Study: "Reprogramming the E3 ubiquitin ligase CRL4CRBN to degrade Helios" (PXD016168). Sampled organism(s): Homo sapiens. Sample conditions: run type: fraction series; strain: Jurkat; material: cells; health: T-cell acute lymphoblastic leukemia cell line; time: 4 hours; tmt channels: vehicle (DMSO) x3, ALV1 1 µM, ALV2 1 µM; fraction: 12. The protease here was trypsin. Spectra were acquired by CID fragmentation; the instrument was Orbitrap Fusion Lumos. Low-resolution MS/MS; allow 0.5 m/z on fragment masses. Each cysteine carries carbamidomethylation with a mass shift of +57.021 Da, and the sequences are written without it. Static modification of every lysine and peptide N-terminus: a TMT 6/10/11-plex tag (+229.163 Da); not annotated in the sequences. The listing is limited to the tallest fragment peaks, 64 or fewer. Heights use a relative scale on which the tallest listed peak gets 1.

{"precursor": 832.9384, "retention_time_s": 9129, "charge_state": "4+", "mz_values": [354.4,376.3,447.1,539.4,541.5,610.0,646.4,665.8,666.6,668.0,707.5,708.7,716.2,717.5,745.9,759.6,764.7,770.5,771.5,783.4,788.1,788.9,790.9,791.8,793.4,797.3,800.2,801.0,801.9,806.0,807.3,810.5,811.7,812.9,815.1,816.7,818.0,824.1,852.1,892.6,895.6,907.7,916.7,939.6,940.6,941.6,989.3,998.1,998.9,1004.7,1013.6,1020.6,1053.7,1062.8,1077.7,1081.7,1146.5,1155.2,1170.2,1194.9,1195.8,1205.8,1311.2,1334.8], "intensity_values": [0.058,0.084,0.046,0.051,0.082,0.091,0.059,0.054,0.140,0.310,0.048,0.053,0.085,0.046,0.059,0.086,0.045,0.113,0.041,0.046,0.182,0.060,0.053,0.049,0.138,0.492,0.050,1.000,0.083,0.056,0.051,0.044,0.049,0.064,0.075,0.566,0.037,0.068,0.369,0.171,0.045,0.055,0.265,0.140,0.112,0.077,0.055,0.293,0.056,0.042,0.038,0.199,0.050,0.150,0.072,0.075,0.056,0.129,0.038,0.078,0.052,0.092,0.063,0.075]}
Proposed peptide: LATMM[+15.9949]VQGQEYEAGGSVIHPLNLHMK
P(correct): 0.75
Alternatives: LATM[+15.9949]MVQGQEYEAGGSVIHPLNLHMK - 0.25
Localization is not certain.
Source protein: Prenylcysteine oxidase 1 (PCYOX1, Q9UHG3); Position in protein: 75-100; Neutral mass: 3327.724 Da
Annotation under the best match: 376.3 (y1); 1081.7 (y7); 541.5 (y7^2); 610.0 (y8^2); 666.6 (y9^2); 716.2 (y10^2); 759.6 (y11^2); 788.1 (y12^2); 816.7 (y13^2); 852.1 (y14^2); 916.7 (y15^2); 998.1 (y16^2); 1062.8 (y17^2); 1155.2 (y19^2); 770.5 (y19^3); 646.4 (b4); 793.4 (b5); 892.6 (b6); 1020.6 (b7); 1077.7 (b8); 1205.8 (b9); 1334.8 (b10); 668.0 (b10^2); 1053.7 (y17-H2O^2)